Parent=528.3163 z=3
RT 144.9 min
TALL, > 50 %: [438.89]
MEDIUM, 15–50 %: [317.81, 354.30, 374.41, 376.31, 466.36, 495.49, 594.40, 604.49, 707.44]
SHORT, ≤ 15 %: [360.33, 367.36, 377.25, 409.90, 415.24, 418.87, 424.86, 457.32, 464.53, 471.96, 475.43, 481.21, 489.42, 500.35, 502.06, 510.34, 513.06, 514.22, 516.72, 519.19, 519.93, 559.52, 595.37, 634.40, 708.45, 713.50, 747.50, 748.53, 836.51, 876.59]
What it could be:
* (tmt)-HVPALELW(diox)K(tmt) - 90%
PTMs: a TMT 6/10/11-plex tag on the N-terminus, dioxidation on W8 and a TMT 6/10/11-plex tag on K9 | Precursor error: -0.9 ppm | Matched intensity: 83% | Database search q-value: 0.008 | Protein: Rhodopsin kinase GRK1 (Grk1, Q9WVL4) | Location: 82-90 | Protein's organism: Mus musculus | Observed mass: 1581.927 Da | Residues the ladder does not order: P3-A4
What each peak is: 317.81 (b4(2+)) | 354.30 (y3(2+)) | 367.36 (b1) | 374.41 (b5(2+)) | 376.31 (y1) | 377.25 (y1 M+1) | 409.90 (y4-H2O(2+)) | 418.87 (y4(2+)) | 438.89 (b6(2+)) | 466.36 (b2) | 475.43 (y5(2+)) | 495.49 (b7(2+)) | 559.52 (y7(2+)) | 594.40 (y2) | 595.37 (y2 M+1) | 604.49 (b8(2+)) | 634.40 (b4) | 707.44 (y3) | 708.45 (y3 M+1) | 747.50 (b5) | 748.53 (b5 M+1) | 836.51 (y4) | 876.59 (b6)

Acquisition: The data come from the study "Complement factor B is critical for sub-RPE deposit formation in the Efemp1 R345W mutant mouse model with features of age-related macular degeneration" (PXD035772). The sample comes from Mus musculus. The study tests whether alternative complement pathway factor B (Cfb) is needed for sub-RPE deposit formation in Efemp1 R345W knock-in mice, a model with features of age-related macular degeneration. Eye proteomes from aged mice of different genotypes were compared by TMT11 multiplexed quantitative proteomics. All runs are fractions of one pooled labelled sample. The proteins had been digested by trypsin. These are CID spectra acquired on Orbitrap Fusion Lumos. MS2 resolution: low (0.5 m/z tolerance).